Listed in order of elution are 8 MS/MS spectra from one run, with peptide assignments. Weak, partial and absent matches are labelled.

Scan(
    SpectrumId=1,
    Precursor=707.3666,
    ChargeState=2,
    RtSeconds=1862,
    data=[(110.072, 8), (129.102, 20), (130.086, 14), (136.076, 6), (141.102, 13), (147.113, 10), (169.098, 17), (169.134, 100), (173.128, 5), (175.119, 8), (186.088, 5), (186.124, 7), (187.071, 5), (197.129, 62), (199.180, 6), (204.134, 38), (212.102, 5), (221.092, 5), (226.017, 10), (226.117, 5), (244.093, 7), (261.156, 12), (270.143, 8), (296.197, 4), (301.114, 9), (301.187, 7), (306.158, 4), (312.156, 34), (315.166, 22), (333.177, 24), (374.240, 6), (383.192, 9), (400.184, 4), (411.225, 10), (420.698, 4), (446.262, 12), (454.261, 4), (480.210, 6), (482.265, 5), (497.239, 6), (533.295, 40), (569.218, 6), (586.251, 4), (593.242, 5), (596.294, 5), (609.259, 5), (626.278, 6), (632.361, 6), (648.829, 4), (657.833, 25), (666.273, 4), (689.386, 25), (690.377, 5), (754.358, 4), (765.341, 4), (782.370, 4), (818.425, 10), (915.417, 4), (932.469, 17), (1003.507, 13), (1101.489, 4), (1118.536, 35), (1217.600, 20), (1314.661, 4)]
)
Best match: VPVDANEGVSIE(+57.02)K
Chance of being right: 0.70
Competing matches: none of these [0.30]
Annotation: 147.113 y1 | 333.177 y2 | 446.262 y3 | 533.295 y4 | 632.361 y5 | 689.386 y6 | 818.425 y7 | 932.469 y8 | 1003.507 y9 | 1118.536 y10 | 1217.600 y11 | 1314.661 y12 | 657.833 y12 2+ | 197.129 b2 | 296.197 b3 | 411.225 b4 | 482.265 b5 | 782.370 b8 | 129.102 y1-H2O | 130.086 y1-NH3 | 315.166 y2-H2O | 648.829 y12-H2O 2+ | 765.341 b8-NH3 | 169.134 a2 | 186.088 internal AN | 187.071 internal DA | 244.093 internal NE | 301.114 internal DAN | 312.156 internal PVD | 383.192 internal PVDA | 400.184 internal VDAN | 497.239 internal PVDAN | 626.278 internal PVDANE

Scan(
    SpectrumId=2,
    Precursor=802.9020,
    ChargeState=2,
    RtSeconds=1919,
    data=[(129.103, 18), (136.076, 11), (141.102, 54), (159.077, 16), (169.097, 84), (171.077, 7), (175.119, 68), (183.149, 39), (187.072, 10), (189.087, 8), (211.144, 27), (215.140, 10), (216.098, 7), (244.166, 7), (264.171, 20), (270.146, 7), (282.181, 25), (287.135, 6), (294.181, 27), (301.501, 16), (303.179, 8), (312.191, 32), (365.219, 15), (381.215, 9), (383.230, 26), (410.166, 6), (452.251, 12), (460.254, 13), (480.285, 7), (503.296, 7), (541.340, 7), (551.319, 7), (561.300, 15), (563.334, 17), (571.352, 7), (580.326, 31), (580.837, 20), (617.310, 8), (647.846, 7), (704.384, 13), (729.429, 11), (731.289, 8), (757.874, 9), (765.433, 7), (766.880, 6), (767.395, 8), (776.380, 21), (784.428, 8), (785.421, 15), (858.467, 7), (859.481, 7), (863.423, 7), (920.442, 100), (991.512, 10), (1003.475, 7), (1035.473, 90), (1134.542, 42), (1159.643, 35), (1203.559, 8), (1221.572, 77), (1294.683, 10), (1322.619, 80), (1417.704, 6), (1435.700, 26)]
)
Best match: APLTSVDGSSQTGLDR picked at isotope +1
Chance of being right: 0.99
Competing matches: none found
Chemical formula: C65H110N20O27
Intensity explained: 73%
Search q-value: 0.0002
Order taken from the database: S9-Q11, G13-D15
Annotation: 175.119 y1 | 460.254 y4 | 561.300 y5 | 863.423 y8 | 920.442 y9 | 1035.473 y10 | 1134.542 y11 | 1221.572 y12 | 1322.619 y13 | 1435.700 y14 | 766.880 y15 2+ | 169.097 b2 | 282.181 b3 | 383.230 b4 | 1203.559 y12-H2O | 1417.704 y14-H2O | 757.874 y15-H2O 2+ | 264.171 b3-H2O | 365.219 b4-H2O | 452.251 b5-H2O | 551.319 b6-H2O | 141.102 a2 | 159.077 internal TG | 171.077 internal TS-H2O | 183.149 internal PL-CO | 189.087 internal TS | 211.144 internal PL | 215.140 internal LT | 216.098 internal SQ | 287.135 internal QTG | 294.181 internal PLT-H2O | 312.191 internal PLT

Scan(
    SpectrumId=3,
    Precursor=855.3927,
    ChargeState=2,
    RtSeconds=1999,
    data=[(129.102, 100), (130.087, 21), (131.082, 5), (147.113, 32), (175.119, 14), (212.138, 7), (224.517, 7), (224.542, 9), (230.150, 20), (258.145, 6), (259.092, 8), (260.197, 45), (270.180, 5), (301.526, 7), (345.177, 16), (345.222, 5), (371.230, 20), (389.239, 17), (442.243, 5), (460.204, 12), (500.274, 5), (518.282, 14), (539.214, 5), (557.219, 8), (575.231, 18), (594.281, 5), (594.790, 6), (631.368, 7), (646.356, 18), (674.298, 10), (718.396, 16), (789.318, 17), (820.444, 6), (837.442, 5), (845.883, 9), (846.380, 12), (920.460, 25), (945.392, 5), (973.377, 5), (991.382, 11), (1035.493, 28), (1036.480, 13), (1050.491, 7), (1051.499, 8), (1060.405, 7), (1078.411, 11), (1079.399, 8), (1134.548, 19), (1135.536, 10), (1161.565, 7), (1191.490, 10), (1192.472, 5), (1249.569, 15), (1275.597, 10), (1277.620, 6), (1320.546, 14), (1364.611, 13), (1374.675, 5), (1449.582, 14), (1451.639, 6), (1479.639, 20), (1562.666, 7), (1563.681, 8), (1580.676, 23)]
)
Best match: KTDDDVDSDSLEELK picked at isotope +1
Chance of being right: 0.99
Competing matches: none found
Chemical formula: C69H113N17O33
Intensity explained: 76%
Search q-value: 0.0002
Order taken from the database: S8-D9
Annotation: 147.113 y1 | 260.197 y2 | 389.239 y3 | 518.282 y4 | 631.368 y5 | 718.396 y6 | 920.460 y8 | 1035.493 y9 | 1134.548 y10 | 1249.569 y11 | 1364.611 y12 | 1479.639 y13 | 1580.676 y14 | 230.150 b2 | 345.177 b3 | 460.204 b4 | 575.231 b5 | 674.298 b6 | 789.318 b7 | 991.382 b9 | 1078.411 b10 | 1191.490 b11 | 1320.546 b12 | 1449.582 b13 | 1562.666 b14 | 129.102 y1-H2O | 130.087 y1-NH3 | 371.230 y3-H2O | 500.274 y4-H2O | 1563.681 y14-NH3 | 212.138 b2-H2O | 557.219 b5-H2O | 973.377 b9-H2O | 1060.405 b10-H2O | 845.883 parent-H2O 2+ | 846.380 parent-NH3 2+ | 259.092 internal EE

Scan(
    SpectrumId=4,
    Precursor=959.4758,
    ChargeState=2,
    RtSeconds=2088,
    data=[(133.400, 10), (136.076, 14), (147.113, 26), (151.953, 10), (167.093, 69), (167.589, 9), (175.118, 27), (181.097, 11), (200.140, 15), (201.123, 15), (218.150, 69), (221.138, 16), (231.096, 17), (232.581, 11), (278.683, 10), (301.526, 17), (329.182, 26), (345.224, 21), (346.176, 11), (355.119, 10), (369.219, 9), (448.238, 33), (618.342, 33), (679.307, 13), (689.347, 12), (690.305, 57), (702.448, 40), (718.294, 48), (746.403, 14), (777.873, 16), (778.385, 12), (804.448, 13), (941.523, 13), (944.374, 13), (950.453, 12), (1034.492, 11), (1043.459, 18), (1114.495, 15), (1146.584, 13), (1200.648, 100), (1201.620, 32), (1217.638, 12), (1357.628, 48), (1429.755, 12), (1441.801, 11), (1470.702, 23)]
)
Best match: VTYC(+57.02)H(+57.02)PEVASVGITEAK
Chance of being right: 0.90
Competing matches: none found
Chemical formula: C83H132N22O28S
Precursor error: +3.6 ppm
Intensity explained: 61%
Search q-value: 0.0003
Order taken from the database: V1-T2, C4-H5, P6-V8, S10-V11, T14-E15
Annotation: 147.113 y1 | 218.150 y2 | 448.238 y4 | 618.342 y6 | 804.448 y8 | 1200.648 y12 | 777.873 y14 2+ | 201.123 b2 | 718.294 b5 | 1043.459 b8 | 1114.495 b9 | 1357.628 b12 | 679.307 b12 2+ | 1470.702 b13 | 200.140 y2-H2O | 329.182 y3-H2O | 689.347 y13-NH3 2+ | 346.176 b3-H2O | 690.305 a5 | 950.453 parent-H2O 2+ | 231.096 internal TE | 355.119 internal C(+57.02)H(+57.02) | 136.076 Imm-Y

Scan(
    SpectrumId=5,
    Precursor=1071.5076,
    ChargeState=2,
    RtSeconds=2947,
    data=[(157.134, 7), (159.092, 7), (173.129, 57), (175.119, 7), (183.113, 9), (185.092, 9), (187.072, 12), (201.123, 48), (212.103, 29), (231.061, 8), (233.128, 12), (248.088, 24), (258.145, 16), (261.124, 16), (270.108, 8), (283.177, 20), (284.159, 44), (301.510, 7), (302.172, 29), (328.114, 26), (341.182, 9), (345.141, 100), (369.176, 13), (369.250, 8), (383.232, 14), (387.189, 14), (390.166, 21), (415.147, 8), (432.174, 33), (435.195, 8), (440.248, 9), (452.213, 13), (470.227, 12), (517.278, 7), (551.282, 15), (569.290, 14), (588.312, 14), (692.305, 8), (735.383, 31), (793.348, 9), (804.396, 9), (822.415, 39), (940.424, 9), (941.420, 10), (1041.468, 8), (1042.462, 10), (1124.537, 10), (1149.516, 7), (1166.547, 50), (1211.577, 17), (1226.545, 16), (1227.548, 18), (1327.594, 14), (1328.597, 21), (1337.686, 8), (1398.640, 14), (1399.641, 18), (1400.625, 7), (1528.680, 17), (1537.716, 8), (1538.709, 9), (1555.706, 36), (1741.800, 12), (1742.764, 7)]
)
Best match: ALGQGWEATGQTFTGAEMER picked at isotope +2
Chance of being right: 0.90
Competing matches: none found
Chemical formula: C91H138N26O32S
Intensity explained: 15%
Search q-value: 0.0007
Order taken from the database: A1-E7, G10-Q11, G15-E17, M18-E19
Annotation: 175.119 y1 | 435.195 y3 | 692.305 y6 | 793.348 y7 | 940.424 y8 | 1041.468 y9 | 1226.545 y11 | 1327.594 y12 | 1398.640 y13 | 941.420 y17-NH3 2+ | 157.134 a2 | 159.092 Imm-W | 1227.548 y11 13C | 1328.597 y12 13C | 1399.641 y13 13C

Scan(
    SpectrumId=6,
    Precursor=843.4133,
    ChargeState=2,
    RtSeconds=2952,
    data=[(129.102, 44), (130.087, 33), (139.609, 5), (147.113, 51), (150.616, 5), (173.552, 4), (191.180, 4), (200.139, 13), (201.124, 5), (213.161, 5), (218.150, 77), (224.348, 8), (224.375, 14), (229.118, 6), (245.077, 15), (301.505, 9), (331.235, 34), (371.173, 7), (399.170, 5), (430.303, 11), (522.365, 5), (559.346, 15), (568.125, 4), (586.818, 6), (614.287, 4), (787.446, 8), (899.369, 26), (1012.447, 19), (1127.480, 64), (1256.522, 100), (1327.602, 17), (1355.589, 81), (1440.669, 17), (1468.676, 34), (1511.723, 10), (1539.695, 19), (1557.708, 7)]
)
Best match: MN(-17.03)GIDRNDLDEVIAK
Chance of being right: 0.70
Competing matches: none of these [0.30]
Annotation: 147.113 y1 | 218.150 y2 | 331.235 y3 | 430.303 y4 | 559.346 y5 | 586.818 y10 2+ | 399.170 b4 | 899.369 b8 | 1012.447 b9 | 1127.480 b10 | 1256.522 b11 | 1355.589 b12 | 1468.676 b13 | 129.102 y1-H2O | 130.087 y1-NH3 | 200.139 y2-H2O | 201.124 y2-NH3 | 371.173 a4 | 1327.602 a12 | 213.161 internal VI | 229.118 internal ID | 245.077 internal DE

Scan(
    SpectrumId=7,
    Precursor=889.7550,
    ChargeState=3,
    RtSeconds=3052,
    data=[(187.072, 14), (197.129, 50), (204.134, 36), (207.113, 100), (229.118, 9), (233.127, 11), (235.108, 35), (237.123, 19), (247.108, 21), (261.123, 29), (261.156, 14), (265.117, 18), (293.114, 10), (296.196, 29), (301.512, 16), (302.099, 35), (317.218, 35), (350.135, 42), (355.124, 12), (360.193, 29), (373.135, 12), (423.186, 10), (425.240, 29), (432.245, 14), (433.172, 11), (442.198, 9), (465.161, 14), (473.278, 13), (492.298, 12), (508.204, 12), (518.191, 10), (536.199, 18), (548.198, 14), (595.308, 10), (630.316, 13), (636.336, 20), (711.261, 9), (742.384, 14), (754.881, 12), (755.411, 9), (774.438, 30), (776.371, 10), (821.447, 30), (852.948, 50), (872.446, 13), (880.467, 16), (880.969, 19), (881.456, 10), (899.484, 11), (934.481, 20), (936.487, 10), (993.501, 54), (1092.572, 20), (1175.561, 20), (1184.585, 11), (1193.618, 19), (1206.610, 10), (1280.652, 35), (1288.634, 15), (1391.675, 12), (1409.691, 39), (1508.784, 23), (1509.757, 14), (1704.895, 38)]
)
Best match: YADGEYTYPVVESTVGDK(+57.02)GFDIGK
Chance of being right: 0.75
Competing matches: none of these [0.25]
Annotation: 204.134 y2 | 317.218 y3 | 432.245 y4 | 636.336 y6 | 821.447 y7 | 936.487 y8 | 993.501 y9 | 1092.572 y10 | 1193.618 y11 | 1280.652 y12 | 1409.691 y13 | 754.881 y14 2+ | 1704.895 y16 | 852.948 y16 2+ | 934.481 y17 2+ | 235.108 b2 | 350.135 b3 | 536.199 b5 | 1391.675 y13-H2O | 518.191 b5-H2O | 207.113 a2 | 508.204 a5 | 187.072 internal AD | 197.129 internal PV | 229.118 internal VE | 233.127 internal YP-CO | 237.123 internal YT-CO | 247.108 internal YT-H2O | 261.123 internal YP | 265.117 internal YT | 293.114 internal EY | 296.196 internal PVV | 302.099 internal DGE | 360.193 internal YPV | 373.135 internal ADGE | 425.240 internal PVVE | 465.161 internal DGEY

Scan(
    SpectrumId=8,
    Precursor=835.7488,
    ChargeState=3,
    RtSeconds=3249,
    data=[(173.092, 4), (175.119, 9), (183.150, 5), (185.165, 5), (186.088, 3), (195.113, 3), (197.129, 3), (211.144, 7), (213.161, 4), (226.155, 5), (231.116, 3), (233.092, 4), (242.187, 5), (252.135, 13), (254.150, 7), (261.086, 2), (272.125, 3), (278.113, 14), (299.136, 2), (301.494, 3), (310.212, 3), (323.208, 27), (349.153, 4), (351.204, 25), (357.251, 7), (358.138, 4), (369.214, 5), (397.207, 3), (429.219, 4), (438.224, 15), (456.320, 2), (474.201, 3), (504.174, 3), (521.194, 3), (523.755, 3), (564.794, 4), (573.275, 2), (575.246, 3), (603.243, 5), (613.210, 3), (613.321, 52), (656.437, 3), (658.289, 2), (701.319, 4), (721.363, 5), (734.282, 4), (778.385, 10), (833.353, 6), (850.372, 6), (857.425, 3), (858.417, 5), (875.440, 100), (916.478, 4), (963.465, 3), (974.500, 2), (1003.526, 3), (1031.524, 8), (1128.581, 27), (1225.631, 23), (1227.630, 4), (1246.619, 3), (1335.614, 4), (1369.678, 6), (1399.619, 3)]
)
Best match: YNAGDVMVITAGSPPGVPGTTNMVR picked at isotope +1
Chance of being right: 0.99
Competing matches: none found
Chemical formula: C107H174N30O35S2
Intensity explained: 76%
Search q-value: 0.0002
Order taken from the database: Y1-N2, G4-D5, V6-V8, T10-A11, G12-S13, T20-V24
Annotation: 175.119 y1 | 721.363 y6 | 778.385 y7 | 875.440 y8 | 438.224 y8 2+ | 974.500 y9 | 1031.524 y10 | 1128.581 y11 | 564.794 y11 2+ | 1225.631 y12 | 613.321 y12 2+ | 1369.678 y14 | 278.113 b2 | 349.153 b3 | 521.194 b5 | 850.372 b8 | 963.465 b9 | 857.425 y8-H2O | 858.417 y8-NH3 | 429.219 y8-H2O 2+ | 261.086 b2-NH3 | 504.174 b5-NH3 | 603.243 b6-NH3 | 734.282 b7-NH3 | 833.353 b8-NH3 | 173.092 internal TA | 185.165 internal VI-CO | 186.088 internal NA | 195.113 internal PP | 197.129 internal VP | 213.161 internal VI | 231.116 internal VM | 252.135 internal PPG | 254.150 internal PGV | 272.125 internal GDV | 351.204 internal PPGV

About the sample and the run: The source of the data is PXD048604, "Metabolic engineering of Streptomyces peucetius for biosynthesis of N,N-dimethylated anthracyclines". Species sampled: Streptomyces peucetius subsp. caesius. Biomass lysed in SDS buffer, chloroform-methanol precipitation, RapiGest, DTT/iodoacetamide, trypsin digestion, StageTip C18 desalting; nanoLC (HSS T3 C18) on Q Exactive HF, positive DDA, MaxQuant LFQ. Enzyme: trypsin. The peptide ions were fragmented by HCD; the mass spectrometer was Q Exactive HF.